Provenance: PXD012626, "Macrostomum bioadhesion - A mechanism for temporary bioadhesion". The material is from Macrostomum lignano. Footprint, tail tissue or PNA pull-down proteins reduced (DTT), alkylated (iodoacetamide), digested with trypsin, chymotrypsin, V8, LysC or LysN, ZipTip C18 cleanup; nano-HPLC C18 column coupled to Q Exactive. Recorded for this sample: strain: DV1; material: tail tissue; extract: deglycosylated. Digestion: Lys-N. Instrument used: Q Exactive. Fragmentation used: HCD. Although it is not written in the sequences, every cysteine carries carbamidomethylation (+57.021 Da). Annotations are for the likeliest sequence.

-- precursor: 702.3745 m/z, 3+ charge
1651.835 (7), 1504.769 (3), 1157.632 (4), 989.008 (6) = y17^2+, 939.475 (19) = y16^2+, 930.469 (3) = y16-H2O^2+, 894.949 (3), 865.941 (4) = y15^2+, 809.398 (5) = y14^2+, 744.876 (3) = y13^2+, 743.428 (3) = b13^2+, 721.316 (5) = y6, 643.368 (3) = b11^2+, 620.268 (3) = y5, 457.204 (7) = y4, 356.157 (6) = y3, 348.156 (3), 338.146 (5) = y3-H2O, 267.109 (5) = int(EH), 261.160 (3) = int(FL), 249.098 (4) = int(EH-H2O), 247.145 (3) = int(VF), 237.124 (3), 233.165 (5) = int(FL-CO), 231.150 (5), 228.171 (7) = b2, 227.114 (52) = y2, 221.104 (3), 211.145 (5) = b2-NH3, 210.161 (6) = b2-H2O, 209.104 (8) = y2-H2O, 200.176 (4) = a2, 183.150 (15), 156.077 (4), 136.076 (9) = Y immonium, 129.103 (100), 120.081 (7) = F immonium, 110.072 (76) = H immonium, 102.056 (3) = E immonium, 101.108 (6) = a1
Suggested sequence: KVFLENVIRDAVTYTEHA
Estimated probability: 99%
Competing matches: -
Monoisotopic mass: 2104.0953 Da | Bonds covered: 11 of 17